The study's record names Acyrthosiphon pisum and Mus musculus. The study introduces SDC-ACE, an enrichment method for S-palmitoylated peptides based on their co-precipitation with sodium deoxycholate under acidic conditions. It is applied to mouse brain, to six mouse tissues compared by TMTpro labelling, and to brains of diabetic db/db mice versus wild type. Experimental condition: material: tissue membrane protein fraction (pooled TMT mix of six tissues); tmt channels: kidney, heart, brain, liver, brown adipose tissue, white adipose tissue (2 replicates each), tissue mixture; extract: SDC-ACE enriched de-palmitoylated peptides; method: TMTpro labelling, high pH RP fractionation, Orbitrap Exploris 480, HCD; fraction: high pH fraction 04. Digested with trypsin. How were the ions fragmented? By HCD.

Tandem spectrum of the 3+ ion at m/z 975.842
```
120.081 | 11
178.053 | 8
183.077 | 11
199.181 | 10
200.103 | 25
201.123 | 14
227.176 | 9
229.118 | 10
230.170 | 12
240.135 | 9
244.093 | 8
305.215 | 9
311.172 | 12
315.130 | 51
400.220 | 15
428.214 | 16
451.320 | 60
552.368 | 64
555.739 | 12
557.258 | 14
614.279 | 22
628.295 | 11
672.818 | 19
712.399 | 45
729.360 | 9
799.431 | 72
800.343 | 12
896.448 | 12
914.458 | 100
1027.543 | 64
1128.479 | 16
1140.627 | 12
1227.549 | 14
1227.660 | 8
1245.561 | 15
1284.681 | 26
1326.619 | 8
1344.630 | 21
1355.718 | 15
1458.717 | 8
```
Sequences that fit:
  AQDIEAGDGTTSVVIIAGSLLDSC(+57.02)TK(+304.21), confident
PTMs: carbamidomethylation on C24 and a TMTpro tag on K26
Molecular formula: C117[13C]7H210N30[15N]2O46S
Bonds covered: 18 of 25
Source protein: T-complex protein 1 subunit delta (Cct4, P80315)
Fragment ions: y1 = 451.320, y2 = 552.368, y3 = 712.399, y4 = 799.431, y4++ = 400.220, y5 = 914.458, y6 = 1027.543, y7 = 1140.627, y8 = 1227.660, y9 = 1284.681, y10 = 1355.718, b2 = 200.103, b3 = 315.130, b4 = 428.214, b5 = 557.258, b6 = 628.295, b8 = 800.343, b13 = 1245.561, b14 = 1344.630, y5-H2O = 896.448, b2-NH3 = 183.077, b12-H2O = 1128.479, b13-H2O = 1227.549, b14-H2O = 1326.619, internal II-CO = 199.181, internal SL = 201.123, internal II = 227.176, internal DI = 229.118, internal QD = 244.093, intact tag = 305.215